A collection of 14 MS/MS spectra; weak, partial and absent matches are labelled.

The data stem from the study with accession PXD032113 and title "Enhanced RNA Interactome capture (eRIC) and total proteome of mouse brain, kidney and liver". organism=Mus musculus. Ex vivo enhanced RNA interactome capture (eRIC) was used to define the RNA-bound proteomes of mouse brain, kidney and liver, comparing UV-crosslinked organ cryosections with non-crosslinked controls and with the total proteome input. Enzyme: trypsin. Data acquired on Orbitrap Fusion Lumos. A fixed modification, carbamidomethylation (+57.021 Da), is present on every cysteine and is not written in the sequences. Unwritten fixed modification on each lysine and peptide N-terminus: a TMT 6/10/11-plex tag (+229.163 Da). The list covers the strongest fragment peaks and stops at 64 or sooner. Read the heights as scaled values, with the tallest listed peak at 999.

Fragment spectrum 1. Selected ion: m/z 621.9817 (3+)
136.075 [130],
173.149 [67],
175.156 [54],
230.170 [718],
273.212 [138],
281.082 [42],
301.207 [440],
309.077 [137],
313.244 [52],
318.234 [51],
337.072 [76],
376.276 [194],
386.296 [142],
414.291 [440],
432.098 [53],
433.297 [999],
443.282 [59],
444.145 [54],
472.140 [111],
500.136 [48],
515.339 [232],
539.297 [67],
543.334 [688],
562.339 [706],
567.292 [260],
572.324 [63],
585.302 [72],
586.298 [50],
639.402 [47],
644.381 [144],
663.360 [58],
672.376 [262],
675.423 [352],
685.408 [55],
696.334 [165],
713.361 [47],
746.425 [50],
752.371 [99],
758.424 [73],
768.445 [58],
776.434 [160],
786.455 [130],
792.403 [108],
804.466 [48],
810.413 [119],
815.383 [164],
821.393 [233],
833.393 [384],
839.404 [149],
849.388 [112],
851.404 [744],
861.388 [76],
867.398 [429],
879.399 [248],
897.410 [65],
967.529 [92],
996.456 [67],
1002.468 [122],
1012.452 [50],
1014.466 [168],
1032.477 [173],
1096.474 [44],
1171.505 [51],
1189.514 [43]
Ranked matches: {"ALEESNYELEGK, carrying an aluminium ion in place of three protons (+23.958 Da) at an undetermined site": "fairly high"}
Fragment matches:
ion	m/z
imm(Y)	136.075
intact tag	230.170
a1	273.212
b1	301.207
y1	376.276
a2	386.296
b2	414.291
y2	433.297
a3	515.339
b3	543.334
y3	562.339
y4	675.423
b4	696.334
y5-H2O	786.455
y5	804.466
b6-H2O	879.399
b6	897.410
y6	967.529
b8-H2O	1171.505
b8	1189.514

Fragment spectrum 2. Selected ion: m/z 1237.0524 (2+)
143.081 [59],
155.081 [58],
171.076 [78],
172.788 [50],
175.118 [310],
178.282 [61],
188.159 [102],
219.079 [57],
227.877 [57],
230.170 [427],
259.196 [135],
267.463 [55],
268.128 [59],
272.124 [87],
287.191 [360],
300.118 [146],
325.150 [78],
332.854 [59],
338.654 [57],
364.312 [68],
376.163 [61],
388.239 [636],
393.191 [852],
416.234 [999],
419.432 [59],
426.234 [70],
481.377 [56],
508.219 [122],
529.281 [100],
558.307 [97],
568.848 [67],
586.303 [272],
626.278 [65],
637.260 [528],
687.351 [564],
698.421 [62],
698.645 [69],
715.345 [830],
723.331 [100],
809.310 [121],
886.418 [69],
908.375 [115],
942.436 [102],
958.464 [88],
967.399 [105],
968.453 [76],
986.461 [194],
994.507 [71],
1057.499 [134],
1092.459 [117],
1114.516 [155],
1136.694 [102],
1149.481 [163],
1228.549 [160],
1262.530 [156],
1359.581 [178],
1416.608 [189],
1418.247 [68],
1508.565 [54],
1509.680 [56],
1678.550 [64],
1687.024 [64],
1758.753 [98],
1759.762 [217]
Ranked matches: {"GEP(+15.99)GEP(+15.99)GTAGPP(+15.99)GPSVGDEDSMR": "medium"}
Fragment matches:
ion	m/z
int. P(+15.99)G-CO	143.081
int. GP	155.081
int. P(+15.99)G	171.076
y1	175.118
int. SM	219.079
intact tag	230.170
a1	259.196
int. GPP(+15.99)	268.128
int. P(+15.99)GT	272.124
b1	287.191
int. EP(+15.99)G	300.118
int. GPP(+15.99)G	325.150
y3-NH3	376.163
a2	388.239
y3	393.191
b2	416.234
y4	508.219
b3	529.281
a4	558.307
b4	586.303
y5	637.260
a5	687.351
b5	715.345
y7	809.310
y8	908.375
a8	958.464
b8-H2O	968.453
b8	986.461
b9	1057.499
y10	1092.459
b10	1114.516
y11	1149.481
parent-NH3 2+	1228.549
y12	1262.530
y13	1359.581
y14	1416.608
y18	1758.753

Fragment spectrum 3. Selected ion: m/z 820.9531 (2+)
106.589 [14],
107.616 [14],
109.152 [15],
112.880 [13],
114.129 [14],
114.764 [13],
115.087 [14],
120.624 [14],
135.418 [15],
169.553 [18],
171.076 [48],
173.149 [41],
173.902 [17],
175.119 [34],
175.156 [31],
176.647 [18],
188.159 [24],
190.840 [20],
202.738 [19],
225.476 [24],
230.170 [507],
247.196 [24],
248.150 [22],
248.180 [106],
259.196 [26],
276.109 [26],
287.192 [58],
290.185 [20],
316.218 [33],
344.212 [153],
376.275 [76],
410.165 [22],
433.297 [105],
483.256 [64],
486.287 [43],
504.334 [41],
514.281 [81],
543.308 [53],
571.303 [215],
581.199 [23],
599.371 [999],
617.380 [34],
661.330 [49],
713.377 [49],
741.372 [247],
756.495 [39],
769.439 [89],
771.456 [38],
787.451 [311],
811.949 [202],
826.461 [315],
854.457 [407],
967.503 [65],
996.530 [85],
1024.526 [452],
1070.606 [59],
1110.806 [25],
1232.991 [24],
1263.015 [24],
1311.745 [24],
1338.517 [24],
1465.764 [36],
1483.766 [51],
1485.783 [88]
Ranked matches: {"GGP(+15.99)GGP(+15.99)GLP(+15.99)GP(+15.99)AGK": "medium"}
Fragment matches:
ion	m/z
int. GP(+15.99)	171.076
intact tag	230.170
a1	259.196
b1	287.192
a2	316.218
b2	344.212
y1	376.275
y2	433.297
a4	486.287
y3	504.334
b4	514.281
a5	543.308
b5	571.303
y4-H2O	599.371
y4	617.380
a7	713.377
b7	741.372
y6	787.451
parent-H2O 2+	811.949
a8	826.461
b8	854.457
b9	967.503
a10	996.530
b10	1024.526
y9	1070.606

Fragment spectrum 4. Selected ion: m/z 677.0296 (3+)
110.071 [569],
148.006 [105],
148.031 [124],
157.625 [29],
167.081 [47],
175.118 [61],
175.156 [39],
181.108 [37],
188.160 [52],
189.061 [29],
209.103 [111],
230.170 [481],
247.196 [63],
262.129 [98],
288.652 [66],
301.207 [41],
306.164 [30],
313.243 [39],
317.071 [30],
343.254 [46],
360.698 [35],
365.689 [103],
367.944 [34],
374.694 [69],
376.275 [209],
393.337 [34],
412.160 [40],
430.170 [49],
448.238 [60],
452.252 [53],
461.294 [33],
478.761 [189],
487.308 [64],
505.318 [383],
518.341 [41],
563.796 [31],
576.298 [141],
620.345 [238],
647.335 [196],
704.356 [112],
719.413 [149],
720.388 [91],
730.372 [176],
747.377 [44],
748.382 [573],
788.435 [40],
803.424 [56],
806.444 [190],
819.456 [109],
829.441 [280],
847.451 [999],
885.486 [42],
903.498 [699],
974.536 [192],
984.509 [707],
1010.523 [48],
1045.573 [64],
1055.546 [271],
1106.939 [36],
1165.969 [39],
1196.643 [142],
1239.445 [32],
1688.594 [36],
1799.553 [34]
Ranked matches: {"W(+31.99)QATVHAAPSVDEK": "fairly high"}
Monoisotopic mass: 2028.0682 Da | Source protein: Large ribosomal subunit protein mL65 (Mrps30, Q9D0G0) | Position in protein: 66-79 | Order taken from the database: none
Fragment matches:
ion	m/z
imm(H)	110.071
int. HA-CO	181.108
int. HA	209.103
intact tag	230.170
y1	376.275
b1	448.238
y6 2+	452.252
y7-H2O 2+	478.761
y2-H2O	487.308
y2	505.318
b8 2+	563.796
b2	576.298
y3	620.345
b3	647.335
y4	719.413
a4	720.388
b4-H2O	730.372
b4	748.382
y5-H2O	788.435
y5	806.444
a5	819.456
b5-H2O	829.441
b5	847.451
y6-H2O	885.486
y6	903.498
y7	974.536
b6	984.509
y8	1045.573
b7	1055.546

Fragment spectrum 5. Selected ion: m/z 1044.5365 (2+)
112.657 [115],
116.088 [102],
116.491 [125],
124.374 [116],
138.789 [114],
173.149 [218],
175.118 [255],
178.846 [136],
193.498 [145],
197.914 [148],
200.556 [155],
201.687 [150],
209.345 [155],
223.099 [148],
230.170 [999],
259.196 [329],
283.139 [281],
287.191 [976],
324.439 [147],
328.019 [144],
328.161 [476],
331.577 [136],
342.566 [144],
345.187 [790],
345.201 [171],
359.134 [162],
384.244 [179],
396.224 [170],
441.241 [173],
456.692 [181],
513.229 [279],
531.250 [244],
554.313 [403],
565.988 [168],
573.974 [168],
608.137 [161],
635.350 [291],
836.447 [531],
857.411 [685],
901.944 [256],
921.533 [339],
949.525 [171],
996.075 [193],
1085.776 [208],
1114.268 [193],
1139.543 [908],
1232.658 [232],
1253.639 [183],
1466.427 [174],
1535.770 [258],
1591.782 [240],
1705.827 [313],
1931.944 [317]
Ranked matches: {"GPP(+15.99)GPQGLPGQPGTAGEP(+15.99)GR": "medium"}
Fragment matches:
ion	m/z
y1	175.118
intact tag	230.170
a1	259.196
int. GPQ	283.139
b1	287.191
y3-NH3	328.161
y3	345.187
b2	384.244
int. PQGL	396.224
y11-NH3 2+	513.229
y5	531.250
b4	554.313
b7	836.447
y9	857.411
a8	921.533
b8	949.525
y12	1139.543
y17	1591.782

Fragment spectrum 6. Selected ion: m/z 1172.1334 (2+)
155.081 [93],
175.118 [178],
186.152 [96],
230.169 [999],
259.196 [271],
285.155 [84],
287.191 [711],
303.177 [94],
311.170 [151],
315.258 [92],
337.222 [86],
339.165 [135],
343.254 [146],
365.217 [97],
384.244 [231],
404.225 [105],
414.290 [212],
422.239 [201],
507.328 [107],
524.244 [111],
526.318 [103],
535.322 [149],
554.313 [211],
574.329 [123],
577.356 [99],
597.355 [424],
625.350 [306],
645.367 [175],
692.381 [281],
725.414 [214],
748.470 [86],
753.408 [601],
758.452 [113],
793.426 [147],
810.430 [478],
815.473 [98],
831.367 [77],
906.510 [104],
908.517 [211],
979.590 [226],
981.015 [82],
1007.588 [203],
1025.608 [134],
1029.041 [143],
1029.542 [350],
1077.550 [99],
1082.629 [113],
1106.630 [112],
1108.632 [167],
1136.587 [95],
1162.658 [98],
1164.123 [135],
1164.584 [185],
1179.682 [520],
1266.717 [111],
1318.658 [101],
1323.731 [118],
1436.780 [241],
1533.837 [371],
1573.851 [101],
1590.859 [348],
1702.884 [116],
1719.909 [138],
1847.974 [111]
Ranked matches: {"GPP(+15.99)GAQGPP(+15.99)GSPGPLGIAGLTGAR": "medium"}
Fragment matches:
ion	m/z
int. GP	155.081
y1	175.118
intact tag	230.169
a1	259.196
b1	287.191
y3	303.177
int. PP(+15.99)GA	339.165
int. PGPL	365.217
b2	384.244
y4	404.225
int. PGPLG	422.239
int. PP(+15.99)GAQG	524.244
a4	526.318
int. PGPLGI	535.322
b4	554.313
y6	574.329
a5	597.355
b5	625.350
y7	645.367
a6	725.414
b6	753.408
y8	758.452
b7	810.430
y9	815.473
y11	1025.608
y23 2+	1029.041
b10	1077.550
y12	1082.629
a11	1136.587
y13-NH3	1162.658
b11	1164.584
y13	1179.682
y14	1266.717
b13	1318.658
y15	1323.731
y16	1436.780
y17	1533.837
y18	1590.859

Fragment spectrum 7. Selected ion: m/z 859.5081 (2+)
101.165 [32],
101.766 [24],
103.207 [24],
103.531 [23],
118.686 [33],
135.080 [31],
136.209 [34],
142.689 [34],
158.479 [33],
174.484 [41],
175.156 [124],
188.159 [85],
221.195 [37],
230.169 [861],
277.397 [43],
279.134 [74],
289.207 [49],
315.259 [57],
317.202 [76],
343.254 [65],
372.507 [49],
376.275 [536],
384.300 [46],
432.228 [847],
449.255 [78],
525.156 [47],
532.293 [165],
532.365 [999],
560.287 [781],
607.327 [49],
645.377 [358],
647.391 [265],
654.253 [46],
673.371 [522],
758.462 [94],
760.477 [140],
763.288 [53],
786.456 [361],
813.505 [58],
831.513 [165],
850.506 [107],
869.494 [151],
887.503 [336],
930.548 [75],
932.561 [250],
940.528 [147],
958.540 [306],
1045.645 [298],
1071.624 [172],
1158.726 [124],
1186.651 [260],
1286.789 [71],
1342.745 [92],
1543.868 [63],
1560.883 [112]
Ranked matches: {"SDQIITAIN(+0.98)GVK": "high"}
Monoisotopic mass: 1717.0027 Da | Source protein: Polyribonucleotide nucleotidyltransferase 1, mitochondrial (Pnpt1, Q8K1R3) | Position in protein: 408-419 | Order taken from the database: G10-V11
Fragment matches:
ion	m/z
intact tag	230.169
a1	289.207
b1	317.202
y1	376.275
b2	432.228
a3	532.293
y3	532.365
b3	560.287
a4	645.377
y4	647.391
b4	673.371
a5	758.462
y5	760.477
b5	786.456
y6	831.513
parent-H2O 2+	850.506
b6-H2O	869.494
b6	887.503
a7	930.548
y7	932.561
b7-H2O	940.528
b7	958.540
y8	1045.645
b8	1071.624
y9	1158.726
b9	1186.651
y10	1286.789
b11	1342.745

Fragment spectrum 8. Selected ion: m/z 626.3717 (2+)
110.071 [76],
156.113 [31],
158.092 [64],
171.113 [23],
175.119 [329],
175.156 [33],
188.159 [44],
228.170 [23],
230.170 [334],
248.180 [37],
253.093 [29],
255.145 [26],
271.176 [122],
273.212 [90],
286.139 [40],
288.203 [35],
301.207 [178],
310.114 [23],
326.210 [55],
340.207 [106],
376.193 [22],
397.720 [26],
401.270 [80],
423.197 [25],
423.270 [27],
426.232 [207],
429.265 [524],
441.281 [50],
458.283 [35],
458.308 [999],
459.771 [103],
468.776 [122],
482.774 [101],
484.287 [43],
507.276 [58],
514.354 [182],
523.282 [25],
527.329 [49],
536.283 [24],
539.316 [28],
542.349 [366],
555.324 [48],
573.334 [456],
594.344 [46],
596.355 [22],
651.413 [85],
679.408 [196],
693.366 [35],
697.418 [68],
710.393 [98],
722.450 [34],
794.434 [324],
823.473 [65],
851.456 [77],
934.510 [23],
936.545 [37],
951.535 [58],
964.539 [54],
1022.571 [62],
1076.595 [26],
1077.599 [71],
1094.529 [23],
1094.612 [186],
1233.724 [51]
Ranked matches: {"AQIHN(+0.98)GILR": "high"}
Monoisotopic mass: 1250.7298 Da | Source protein: Basement membrane-specific heparan sulfate proteoglycan core protein (Hspg2, Q05793) | Position in protein: 1910-1918 | Order taken from the database: none
Fragment matches:
ion	m/z
imm(H)	110.071
y1-NH3	158.092
int. GI	171.113
y1	175.119
intact tag	230.170
int. HN(+0.98)	253.093
y2-NH3	271.176
a1	273.212
int. N(+0.98)GI	286.139
y2	288.203
b1	301.207
int. HN(+0.98)G	310.114
b4 2+	340.207
b5 2+	397.720
a2	401.270
int. IHN(+0.98)G	423.197
b6 2+	426.232
b2	429.265
y4-NH3	441.281
y4	458.308
b7 2+	482.774
a3	514.354
b8 2+	539.316
b3	542.349
y5	573.334
a4	651.413
b4	679.408
y6-NH3	693.366
y6	710.393
b5	794.434
y7	823.473
b6	851.456
y8-NH3	934.510
a7	936.545
y8	951.535
b7	964.539

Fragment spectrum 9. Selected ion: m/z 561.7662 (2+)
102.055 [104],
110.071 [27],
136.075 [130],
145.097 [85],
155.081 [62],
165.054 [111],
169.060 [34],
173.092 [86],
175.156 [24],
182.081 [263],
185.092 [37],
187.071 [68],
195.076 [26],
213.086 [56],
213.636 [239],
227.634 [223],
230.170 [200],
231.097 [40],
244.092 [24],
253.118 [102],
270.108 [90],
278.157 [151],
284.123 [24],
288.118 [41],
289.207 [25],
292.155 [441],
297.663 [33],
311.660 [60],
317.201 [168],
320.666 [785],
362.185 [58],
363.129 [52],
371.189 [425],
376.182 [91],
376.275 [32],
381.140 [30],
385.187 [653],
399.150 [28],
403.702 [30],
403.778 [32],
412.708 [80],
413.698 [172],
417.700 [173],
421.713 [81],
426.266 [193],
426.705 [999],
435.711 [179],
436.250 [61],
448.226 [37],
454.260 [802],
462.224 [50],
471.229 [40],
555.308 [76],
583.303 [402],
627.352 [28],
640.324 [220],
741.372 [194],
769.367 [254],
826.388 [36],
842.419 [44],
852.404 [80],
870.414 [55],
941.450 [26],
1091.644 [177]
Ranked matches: {"SHEGETAY": "high"}
Monoisotopic mass: 1121.5192 Da | Source protein: Serine/arginine-rich splicing factor 1 (Srsf1, Q6PDM2) | Position in protein: 182-189 | Cleavage: one end was not made by the enzyme | Order taken from the database: none
Fragment matches:
ion	m/z
imm(E)	102.055
imm(H)	110.071
imm(Y)	136.075
int. TA-CO	145.097
int. TA-H2O	155.081
int. EG-H2O	169.060
int. TA	173.092
y1	182.081
int. EG	187.071
int. ET-H2O	213.086
intact tag	230.170
int. ET	231.097
y2	253.118
int. GET-H2O	270.108
int. GET	288.118
a1	289.207
b4-H2O 2+	311.660
b1	317.201
b4 2+	320.666
b5-H2O 2+	376.182
b5 2+	385.187
a2	426.266
b6-H2O 2+	426.705
b6 2+	435.711
b2-H2O	436.250
b2	454.260
b7-H2O 2+	462.224
b7 2+	471.229
a3	555.308
b3	583.303
b4	640.324
a5	741.372
b5	769.367
a6	842.419
b6-H2O	852.404
b6	870.414
b7	941.450

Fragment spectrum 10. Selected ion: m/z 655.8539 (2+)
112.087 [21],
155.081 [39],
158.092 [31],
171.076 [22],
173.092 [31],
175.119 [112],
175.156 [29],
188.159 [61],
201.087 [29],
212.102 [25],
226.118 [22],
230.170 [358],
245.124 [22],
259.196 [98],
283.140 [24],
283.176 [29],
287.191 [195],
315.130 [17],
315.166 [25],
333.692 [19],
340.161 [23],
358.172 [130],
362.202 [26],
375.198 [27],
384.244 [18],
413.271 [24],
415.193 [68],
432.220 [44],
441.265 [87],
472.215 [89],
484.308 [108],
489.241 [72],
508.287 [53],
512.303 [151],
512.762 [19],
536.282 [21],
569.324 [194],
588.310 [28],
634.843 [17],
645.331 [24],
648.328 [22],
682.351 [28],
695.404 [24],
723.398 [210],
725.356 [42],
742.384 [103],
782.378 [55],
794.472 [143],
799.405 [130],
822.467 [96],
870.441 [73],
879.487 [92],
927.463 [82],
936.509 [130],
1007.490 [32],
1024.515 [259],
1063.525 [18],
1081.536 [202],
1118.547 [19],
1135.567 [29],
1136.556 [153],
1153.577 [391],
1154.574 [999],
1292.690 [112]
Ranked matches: {"GPGAGPGVGGP(+15.99)SR": "medium"}
Fragment matches:
ion	m/z
imm(R-NH3)	112.087
int. PG	155.081
y1-NH3	158.092
int. GP(+15.99)	171.076
int. P(+15.99)S-CO	173.092
y1	175.119
int. P(+15.99)S	201.087
int. GPG	212.102
int. PGA	226.118
intact tag	230.170
y2-NH3	245.124
a1	259.196
int. PGAG	283.140
b1	287.191
int. GGP(+15.99)S	315.130
y3-NH3	358.172
y3	375.198
b2	384.244
a3	413.271
y4-NH3	415.193
y4	432.220
b3	441.265
y5-NH3	472.215
a4	484.308
y5	489.241
b4	512.303
y12 2+	512.762
b5	569.324
y6	588.310
y7	645.331
a7	695.404
b7	723.398
y8-NH3	725.356
y8	742.384
y9-NH3	782.378
a8	794.472
y9	799.405
b8	822.467
y10	870.441
b9	879.487
y11	927.463
b10	936.509
y12-NH3	1007.490
y12	1024.515

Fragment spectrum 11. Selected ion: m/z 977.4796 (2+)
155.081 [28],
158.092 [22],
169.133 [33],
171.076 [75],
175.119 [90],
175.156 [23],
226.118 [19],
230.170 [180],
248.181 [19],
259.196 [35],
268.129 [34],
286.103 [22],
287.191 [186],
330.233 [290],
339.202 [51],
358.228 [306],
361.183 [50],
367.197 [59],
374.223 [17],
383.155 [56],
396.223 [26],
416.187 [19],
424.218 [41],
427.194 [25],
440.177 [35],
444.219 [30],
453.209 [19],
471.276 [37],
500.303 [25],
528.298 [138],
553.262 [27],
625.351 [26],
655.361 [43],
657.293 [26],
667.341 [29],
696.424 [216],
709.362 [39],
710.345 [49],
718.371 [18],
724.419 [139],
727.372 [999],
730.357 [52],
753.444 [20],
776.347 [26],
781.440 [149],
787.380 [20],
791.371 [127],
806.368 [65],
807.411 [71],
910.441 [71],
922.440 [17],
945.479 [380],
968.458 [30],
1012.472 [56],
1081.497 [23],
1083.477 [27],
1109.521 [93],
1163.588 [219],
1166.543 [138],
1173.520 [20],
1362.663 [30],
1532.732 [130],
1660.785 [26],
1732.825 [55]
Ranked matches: {"GAP(+15.99)GPVGPP(+15.99)GDP(+15.99)GLM(+15.99)GER": "medium"}
Fragment matches:
ion	m/z
y1-NH3	158.092
y1	175.119
intact tag	230.170
a1	259.196
int. P(+15.99)GP	268.129
int. P(+15.99)GD	286.103
b1	287.191
a2	330.233
b2	358.228
y3	361.183
int. P(+15.99)GPV	367.197
int. PP(+15.99)GD	383.155
int. P(+15.99)GPVG	424.218
y4-CH4SO	444.219
b3	471.276
a4	500.303
b4	528.298
b5	625.351
a6	696.424
b6	724.419
y7-CH4SO	727.372
a7	753.444
b7	781.440
y7	791.371
parent-CH4SO 2+	945.479
y10-CH4SO	1012.472
y11-CH4SO	1109.521
b11	1163.588
y12-CH4SO	1166.543
y11	1173.520
y14-CH4SO	1362.663
y16-CH4SO	1532.732

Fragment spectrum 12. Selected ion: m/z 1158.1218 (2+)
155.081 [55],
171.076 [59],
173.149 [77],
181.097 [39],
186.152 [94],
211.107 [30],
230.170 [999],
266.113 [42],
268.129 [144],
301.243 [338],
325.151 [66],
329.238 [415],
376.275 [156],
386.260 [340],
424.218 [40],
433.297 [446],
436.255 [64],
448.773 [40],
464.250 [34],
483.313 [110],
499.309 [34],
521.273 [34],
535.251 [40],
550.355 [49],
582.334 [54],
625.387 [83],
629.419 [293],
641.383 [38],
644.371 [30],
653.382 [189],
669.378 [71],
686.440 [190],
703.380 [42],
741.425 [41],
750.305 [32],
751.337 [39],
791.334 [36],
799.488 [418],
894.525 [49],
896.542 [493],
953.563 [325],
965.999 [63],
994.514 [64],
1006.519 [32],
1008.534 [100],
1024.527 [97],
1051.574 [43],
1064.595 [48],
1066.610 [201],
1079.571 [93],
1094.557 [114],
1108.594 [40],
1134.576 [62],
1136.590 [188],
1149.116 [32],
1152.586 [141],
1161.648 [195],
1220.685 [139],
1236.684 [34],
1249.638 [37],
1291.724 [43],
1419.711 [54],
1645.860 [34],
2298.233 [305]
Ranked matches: {"VGPP(+15.99)GP(+15.99)SGNAGPP(+15.99)GPP(+15.99)GPVGK": "low", "VGP(+15.99)P(+15.99)GPSGNAGPP(+15.99)GPP(+15.99)GPVGK": "very low"}
Fragment matches (top candidate):
ion	m/z
int. GP	155.081
int. P(+15.99)G	171.076
int. PP(+15.99)	211.107
intact tag	230.170
int. GPP(+15.99)	268.129
a1	301.243
int. GPP(+15.99)G	325.151
b1	329.238
y1	376.275
b2	386.260
int. P(+15.99)GPVG	424.218
y2	433.297
int. PP(+15.99)GPV	464.250
b3	483.313
int. PP(+15.99)GPVG	521.273
int. PP(+15.99)GPP(+15.99)G	535.251
y10 2+	582.334
a5	625.387
y4	629.419
b5	653.382
y5	686.440
y13 2+	703.380
y6	799.488
y7	896.542
y8	953.563
b9-H2O	1006.519
b9	1024.527
y9	1066.610
b11-H2O	1134.576
parent-H2O 2+	1149.116
b11	1152.586
y11	1220.685
b12	1249.638
y12	1291.724
b14	1419.711

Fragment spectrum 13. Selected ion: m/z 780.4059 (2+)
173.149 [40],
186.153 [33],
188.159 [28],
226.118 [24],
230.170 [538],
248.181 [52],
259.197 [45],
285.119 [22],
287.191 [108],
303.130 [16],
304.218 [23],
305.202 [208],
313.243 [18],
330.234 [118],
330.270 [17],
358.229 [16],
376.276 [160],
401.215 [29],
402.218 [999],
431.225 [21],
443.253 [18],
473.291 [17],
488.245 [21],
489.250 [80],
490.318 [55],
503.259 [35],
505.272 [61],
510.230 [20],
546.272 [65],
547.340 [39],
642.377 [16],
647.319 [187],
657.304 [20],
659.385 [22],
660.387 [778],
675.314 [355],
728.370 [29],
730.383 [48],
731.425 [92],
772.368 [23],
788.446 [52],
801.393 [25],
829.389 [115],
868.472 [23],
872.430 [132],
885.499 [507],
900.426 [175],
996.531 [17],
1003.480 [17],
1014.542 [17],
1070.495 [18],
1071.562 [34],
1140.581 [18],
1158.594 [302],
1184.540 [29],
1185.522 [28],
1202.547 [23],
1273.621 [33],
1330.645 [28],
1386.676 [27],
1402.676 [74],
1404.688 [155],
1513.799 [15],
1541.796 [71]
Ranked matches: {"GP(+15.99)SGAP(+15.99)GDP(+15.99)GNK": "low"}
Fragment matches:
ion	m/z
intact tag	230.170
a1	259.197
int. P(+15.99)GN	285.119
b1	287.191
y1	376.276
y2-NH3	473.291
y2	490.318
y3	547.340
y4-H2O	642.377
y4	660.387
b6	728.370
a8	872.430
b8	900.426
b10	1070.495
b11	1184.540
y11	1273.621

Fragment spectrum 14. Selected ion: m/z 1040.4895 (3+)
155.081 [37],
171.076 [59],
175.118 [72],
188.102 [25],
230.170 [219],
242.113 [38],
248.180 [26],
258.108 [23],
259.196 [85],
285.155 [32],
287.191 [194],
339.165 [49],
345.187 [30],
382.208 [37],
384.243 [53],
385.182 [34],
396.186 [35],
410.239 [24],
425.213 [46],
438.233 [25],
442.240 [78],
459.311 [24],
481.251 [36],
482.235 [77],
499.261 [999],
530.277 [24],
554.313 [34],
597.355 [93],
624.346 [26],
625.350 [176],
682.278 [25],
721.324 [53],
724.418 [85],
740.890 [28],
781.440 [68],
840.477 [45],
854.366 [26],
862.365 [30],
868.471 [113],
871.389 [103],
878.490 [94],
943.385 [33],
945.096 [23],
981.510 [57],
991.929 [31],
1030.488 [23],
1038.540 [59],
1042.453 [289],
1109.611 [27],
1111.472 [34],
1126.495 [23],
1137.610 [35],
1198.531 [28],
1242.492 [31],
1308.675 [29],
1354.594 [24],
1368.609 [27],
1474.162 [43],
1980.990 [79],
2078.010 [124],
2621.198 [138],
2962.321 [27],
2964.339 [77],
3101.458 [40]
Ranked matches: {"GPP(+15.99)GAVGSP(+15.99)GVNGAP(+15.99)GEAGRDGNP(+15.99)GSDGPP(+15.99)GR": "medium"}
Fragment matches:
ion	m/z
int. GP	155.081
int. P(+15.99)G	171.076
y1	175.118
intact tag	230.170
int. P(+15.99)GA	242.113
int. GSP(+15.99)	258.108
a1	259.196
int. GAVG	285.155
b1	287.191
int. PP(+15.99)GA	339.165
y3	345.187
b2	384.243
y4-NH3	425.213
int. PP(+15.99)GAV	438.233
y4	442.240
y5-NH3	482.235
y5	499.261
b4	554.313
a5	597.355
b5	625.350
y15 2+	721.324
b6	724.418
b7	781.440
a8	840.477
y9-NH3	854.366
y18-NH3 2+	862.365
b8	868.471
y9	871.389
y31 3+	945.096
b9	981.510
y21 2+	991.929
b10	1038.540
y11	1042.453
a11	1109.611
y24 2+	1126.495
b11	1137.610
y26 2+	1198.531
b13	1308.675
y30 2+	1368.609
b21	2078.010
b27	2621.198